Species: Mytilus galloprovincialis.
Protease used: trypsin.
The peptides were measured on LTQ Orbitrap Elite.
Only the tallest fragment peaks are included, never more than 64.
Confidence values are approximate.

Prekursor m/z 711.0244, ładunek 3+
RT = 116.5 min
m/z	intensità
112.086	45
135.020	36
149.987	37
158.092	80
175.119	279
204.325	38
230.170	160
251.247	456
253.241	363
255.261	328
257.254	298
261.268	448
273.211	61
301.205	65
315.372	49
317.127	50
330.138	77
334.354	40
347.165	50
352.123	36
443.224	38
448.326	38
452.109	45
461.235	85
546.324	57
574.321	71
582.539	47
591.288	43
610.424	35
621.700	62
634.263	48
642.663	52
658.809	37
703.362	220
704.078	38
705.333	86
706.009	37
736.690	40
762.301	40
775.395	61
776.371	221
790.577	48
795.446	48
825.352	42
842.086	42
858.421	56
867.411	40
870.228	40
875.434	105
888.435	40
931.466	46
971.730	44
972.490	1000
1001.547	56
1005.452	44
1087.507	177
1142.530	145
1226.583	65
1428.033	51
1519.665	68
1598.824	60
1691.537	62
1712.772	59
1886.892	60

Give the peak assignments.
- 175.12: y1
- 347.17: y3
- 591.29: y5
- 705.33: y6
- 776.37: y7
- 875.43: y8
- 972.49: y9
- 1087.51: y10
- 301.21: b1
- 461.24: b2
- 574.32: b3
- 703.36: b4
- 888.44: b6
- 158.09: y1-NH3
- 330.14: y3-NH3
- 858.42: y8-NH3
- 1226.58: y11-NH3
- 443.22: b2-H2O
- 1142.53: b8-NH3
- 273.21: a1
- 546.32: a3
- 317.13: int. ANM
- 112.09: immonium R-NH3
- 230.17: intact tag

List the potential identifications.
(tmt)-AC(cam)LEANRDPVANMLGDR (almost certain, 99%)

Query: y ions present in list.
y1, y3, y5, y6, y7, y8, y9 and y10.

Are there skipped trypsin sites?
1, on the C-terminal side of R7.

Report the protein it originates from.
U-box domain-containing protein (MGAL_10B000890, A0A8B6HT10), residues 131 to 147; number of other genes with the same peptide: 1.

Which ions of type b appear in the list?
b1, b2, b3, b4 and b6.